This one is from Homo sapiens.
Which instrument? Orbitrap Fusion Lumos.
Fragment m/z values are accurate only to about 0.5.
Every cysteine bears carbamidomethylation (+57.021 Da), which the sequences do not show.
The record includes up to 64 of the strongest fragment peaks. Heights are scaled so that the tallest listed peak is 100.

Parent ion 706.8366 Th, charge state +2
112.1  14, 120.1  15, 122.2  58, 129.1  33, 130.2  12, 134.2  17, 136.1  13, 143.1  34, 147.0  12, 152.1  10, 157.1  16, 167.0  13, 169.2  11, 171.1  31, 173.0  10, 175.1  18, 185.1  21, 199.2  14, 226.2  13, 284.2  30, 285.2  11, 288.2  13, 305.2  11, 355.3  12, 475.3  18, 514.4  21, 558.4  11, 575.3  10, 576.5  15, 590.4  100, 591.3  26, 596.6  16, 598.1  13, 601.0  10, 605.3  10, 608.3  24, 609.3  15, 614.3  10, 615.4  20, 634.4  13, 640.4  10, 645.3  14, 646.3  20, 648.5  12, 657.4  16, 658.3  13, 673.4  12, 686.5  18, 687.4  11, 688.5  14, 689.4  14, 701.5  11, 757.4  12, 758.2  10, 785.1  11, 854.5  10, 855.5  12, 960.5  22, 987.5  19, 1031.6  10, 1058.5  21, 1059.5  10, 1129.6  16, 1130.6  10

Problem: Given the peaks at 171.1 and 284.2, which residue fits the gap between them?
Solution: Taking the difference yields 113.1, in agreement with leucine or isoleucine (L/I), residue mass 113.1.

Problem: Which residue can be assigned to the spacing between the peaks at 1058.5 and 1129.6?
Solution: Taking the difference yields 71.1, in agreement with alanine (A), residue mass 71.0.

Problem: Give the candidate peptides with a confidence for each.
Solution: GILAADES[Phospho]TGSIAK
Estimated confidence: 0.90
Runners-up: -

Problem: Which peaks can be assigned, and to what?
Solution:
y1-H2O: 129.1
a2: 143.1
b2: 171.1
b3: 284.2
b4: 355.3
y5: 475.3
y6-H2O: 558.4
y6: 576.5
y8-H2O: 854.5
y10-H3PO4: 960.5
y9: 987.5
y11-H3PO4: 1031.6
y10: 1058.5
y10 iso1: 1059.5
y11: 1129.6
y11 iso1: 1130.6

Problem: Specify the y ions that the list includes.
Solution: y5, y6, y9, y10 and y11.

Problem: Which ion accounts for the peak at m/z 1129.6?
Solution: The ion y11 accounts for m/z 1129.6: the last 11 residues (AADESTGSIAK), charge 1+.